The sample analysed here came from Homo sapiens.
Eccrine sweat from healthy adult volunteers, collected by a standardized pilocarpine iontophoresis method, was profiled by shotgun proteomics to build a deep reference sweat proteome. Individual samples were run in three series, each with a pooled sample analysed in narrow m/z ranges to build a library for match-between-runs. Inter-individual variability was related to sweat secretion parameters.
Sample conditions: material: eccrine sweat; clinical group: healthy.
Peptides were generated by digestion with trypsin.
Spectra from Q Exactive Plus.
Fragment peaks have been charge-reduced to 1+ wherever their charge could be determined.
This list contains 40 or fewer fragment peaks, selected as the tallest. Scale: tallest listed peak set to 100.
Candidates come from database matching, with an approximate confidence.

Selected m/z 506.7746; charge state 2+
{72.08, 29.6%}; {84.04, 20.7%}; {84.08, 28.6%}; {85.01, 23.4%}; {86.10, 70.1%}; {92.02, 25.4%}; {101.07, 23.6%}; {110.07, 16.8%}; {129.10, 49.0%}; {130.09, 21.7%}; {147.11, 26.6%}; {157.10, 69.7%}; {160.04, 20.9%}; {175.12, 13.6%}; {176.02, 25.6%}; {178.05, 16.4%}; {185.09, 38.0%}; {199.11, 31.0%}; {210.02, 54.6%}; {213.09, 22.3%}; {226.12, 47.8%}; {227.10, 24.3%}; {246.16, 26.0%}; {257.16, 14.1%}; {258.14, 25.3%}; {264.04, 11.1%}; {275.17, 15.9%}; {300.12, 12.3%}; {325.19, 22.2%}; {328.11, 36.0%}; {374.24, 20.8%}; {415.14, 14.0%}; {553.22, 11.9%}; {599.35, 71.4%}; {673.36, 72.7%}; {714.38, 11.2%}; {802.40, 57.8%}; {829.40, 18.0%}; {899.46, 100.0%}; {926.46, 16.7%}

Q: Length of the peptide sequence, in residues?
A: Number of residues: 9.

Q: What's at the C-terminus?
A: Arginine (R).

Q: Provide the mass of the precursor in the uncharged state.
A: Result 1011.535 Da; calc: (m/z − 1.00728) × 2.

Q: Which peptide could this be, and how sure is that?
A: IPEGQLEAR [99%]

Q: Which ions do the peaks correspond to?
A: 175.12 [y1]; 246.16 [y2]; 673.36 [y6]; 802.40 [y7]; 899.46 [y8]; 84.04 [immonium E-H2O]; 86.10 [immonium L/I]; 101.07 [immonium Q]

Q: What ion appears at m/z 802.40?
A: mz=802.40; ion=y7; description=the last 7 residues (EGQLEAR), charge 1+

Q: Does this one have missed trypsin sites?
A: Missed sites: 0.

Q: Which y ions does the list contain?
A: y1, y2, y6, y7 and y8.

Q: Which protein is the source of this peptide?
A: Sulfhydryl oxidase 1 (QSOX1, O00391), residues 681 to 689.